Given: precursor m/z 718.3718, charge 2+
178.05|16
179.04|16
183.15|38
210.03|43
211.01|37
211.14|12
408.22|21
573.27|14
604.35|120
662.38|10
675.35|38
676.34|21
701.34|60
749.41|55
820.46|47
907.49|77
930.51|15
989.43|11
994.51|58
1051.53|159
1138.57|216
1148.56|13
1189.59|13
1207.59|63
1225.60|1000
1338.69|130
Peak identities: 662.38 [y6] | 749.41 [y7] | 820.46 [y8] | 907.49 [y9] | 994.51 [y10] | 1051.53 [y11] | 1138.57 [y12] | 1225.60 [y13] | 1338.69 [y14] | 211.14 [b2] | 1207.59 [y13-18] | 183.15 [a2]
Peptide candidates:
- PISSGSSASSVTVTR (very high)
Mods: none
Molecular formula: C58H102N18O24
Mass error: -1.7 ppm
Bond coverage: 9 of 14
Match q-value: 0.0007
Taxon: Homo sapiens
Precursor neutral mass: 1434.729 Da

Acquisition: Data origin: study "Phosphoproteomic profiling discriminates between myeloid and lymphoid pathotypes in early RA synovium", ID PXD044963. Material from Homo sapiens was analysed. Experimental condition: material: synovial tissue biopsy; clinical group: rheumatoid arthritis, myeloid pathotype; treatment: none (treatment-naive); extract: total proteome. Proteolytic enzyme: trypsin. Analysis was carried out on Q Exactive.